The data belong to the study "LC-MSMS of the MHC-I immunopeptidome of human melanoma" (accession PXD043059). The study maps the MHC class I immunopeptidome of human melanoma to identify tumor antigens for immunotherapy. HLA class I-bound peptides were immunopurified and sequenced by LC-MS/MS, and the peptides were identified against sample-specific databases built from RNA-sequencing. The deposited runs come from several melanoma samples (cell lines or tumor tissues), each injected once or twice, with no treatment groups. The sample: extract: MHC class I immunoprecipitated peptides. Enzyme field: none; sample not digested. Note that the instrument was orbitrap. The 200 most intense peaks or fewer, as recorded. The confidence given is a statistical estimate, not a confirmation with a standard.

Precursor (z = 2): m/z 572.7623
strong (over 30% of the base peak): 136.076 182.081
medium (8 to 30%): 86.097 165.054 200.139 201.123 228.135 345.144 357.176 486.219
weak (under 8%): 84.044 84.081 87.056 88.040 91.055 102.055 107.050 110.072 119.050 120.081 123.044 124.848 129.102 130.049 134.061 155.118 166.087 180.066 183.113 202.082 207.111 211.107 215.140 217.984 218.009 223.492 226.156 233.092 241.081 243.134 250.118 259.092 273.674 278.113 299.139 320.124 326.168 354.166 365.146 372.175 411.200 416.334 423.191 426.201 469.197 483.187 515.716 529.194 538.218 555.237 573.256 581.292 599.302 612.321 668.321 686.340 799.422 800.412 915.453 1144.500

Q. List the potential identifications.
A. NLEEISNYY
P(correct): 99%

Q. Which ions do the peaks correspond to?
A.
182.08 y1
345.14 y2
228.14 b2
357.18 b3
486.22 b4
599.30 b5
686.34 b6
529.19 y4-NH3
211.11 b2-NH3
469.20 b4-NH3
581.29 b5-H2O
668.32 b6-H2O
87.06 a1
200.14 a2
183.11 internal-IS-H2O
201.12 internal-IS
202.08 internal-SN
215.14 internal-LE-CO
241.08 internal-EE-H2O
243.13 internal-LE
250.12 internal-NY-CO
259.09 internal-EE
278.11 internal-NY
354.17 internal-LEE-H2O
365.15 internal-SNY
372.18 internal-LEE
84.04 imm E-H2O
86.10 imm L/I
102.06 imm E
136.08 imm Y

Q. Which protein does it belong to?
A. Guanine nucleotide-binding protein-like 3-like protein (GNL3L, Q9NVN8), residues 343 to 351.

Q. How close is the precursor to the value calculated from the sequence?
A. Calculation gives m/z 572.7615, hence an error of +1.4 ppm.